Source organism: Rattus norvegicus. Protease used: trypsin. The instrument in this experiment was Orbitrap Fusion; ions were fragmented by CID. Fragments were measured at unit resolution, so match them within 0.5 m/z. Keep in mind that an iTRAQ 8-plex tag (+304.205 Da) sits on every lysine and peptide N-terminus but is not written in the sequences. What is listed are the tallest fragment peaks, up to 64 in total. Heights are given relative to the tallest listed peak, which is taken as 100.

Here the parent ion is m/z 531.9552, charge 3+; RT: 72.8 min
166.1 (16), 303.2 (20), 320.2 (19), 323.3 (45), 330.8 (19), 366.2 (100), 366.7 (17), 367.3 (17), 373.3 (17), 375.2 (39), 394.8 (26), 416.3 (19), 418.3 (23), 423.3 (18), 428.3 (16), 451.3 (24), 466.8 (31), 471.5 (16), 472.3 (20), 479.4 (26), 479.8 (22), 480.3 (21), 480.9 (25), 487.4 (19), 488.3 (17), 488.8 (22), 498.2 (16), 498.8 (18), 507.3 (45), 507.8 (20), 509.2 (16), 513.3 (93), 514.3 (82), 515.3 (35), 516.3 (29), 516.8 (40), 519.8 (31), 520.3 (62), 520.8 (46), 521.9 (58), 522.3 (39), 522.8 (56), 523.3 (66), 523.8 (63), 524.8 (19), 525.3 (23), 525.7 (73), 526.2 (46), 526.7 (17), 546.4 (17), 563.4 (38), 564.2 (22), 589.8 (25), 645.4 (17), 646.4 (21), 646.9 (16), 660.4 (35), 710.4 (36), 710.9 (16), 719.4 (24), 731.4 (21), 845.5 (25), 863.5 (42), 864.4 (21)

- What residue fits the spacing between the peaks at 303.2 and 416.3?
  The spacing of 113.1 matches leucine or isoleucine (L/I), whose residue mass is 113.1.

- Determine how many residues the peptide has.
  12 residues in total.

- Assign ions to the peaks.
  y2 +QR = 303.2 | y3 +I = 416.3 | y4 +M(ox) = 563.4 | y6++ +SV = 375.2 | y8 +GG = 863.5 | b1 +I = 418.3 | b2 +Q = 546.4 | b3 +N = 660.4 | b4 +A = 731.4 | b6 +GG = 845.5 | b7++ +S = 466.8 | b8++ +V = 516.8 | b9++ +M(ox) = 589.8 | b10++ +I = 646.4 | b11++ +Q = 710.4 | y5-NH3 = 645.4 | b8-H2O++ = 507.3 | b6++ or y8-H2O++ = 423.3 | p-H2O+++ = 526.2 | y8 13C = 864.4

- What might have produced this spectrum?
  IQNAGGSVM(ox)IQR
Chance of being right: 0.99
Could also be: none close

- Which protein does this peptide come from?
  Protein phosphatase 1A (Ppm1a, P20650), residues 175 to 186 (not unique: other genes encoding it, 1).

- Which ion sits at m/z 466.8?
  The peak at m/z 466.8 is b7++: the first 7 residues (IQNAGGS), charge 2+.